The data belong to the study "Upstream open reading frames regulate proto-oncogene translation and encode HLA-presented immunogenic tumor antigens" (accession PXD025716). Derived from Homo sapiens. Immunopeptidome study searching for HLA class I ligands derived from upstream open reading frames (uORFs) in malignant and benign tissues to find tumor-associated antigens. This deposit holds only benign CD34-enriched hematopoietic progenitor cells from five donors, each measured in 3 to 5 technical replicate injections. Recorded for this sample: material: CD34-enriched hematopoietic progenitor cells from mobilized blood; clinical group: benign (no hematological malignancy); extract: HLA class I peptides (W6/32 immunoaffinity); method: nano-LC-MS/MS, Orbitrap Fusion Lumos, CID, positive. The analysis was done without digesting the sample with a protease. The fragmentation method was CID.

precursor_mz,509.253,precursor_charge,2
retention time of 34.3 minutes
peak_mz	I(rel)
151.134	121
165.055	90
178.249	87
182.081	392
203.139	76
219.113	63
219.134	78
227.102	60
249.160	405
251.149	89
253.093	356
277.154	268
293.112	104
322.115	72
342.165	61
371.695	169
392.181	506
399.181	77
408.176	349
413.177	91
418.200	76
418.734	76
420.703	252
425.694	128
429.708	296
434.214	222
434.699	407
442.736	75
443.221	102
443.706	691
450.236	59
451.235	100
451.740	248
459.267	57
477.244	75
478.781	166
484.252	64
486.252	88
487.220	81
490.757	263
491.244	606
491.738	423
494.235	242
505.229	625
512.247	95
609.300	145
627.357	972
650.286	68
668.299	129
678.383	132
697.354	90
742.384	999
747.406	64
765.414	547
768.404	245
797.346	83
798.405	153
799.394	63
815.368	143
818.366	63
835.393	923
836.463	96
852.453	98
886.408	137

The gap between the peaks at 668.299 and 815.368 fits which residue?
Spacing 147.069 -> phenylalanine (F), residue mass 147.068.

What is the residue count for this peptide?
9 amino acid residues.

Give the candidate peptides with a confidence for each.
* DHSKAEFAL - 0.99

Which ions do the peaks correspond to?
203.14: y2
253.09: b2
322.12: b3-H2O
399.18: b7-H2O²⁺
434.70: b8-H2O²⁺
442.74: y8-H2O²⁺
443.71: b8²⁺
451.74: y8²⁺
650.29: b6-H2O
668.30: b6
678.38: y6
747.41: y7-H2O
765.41: y7
815.37: b7
886.41: b8
Another precursor seems to contribute: YLDPAQRGV (2+), giving b2 277.15, b3 392.18, y4 459.27, y6 627.36, y7 742.38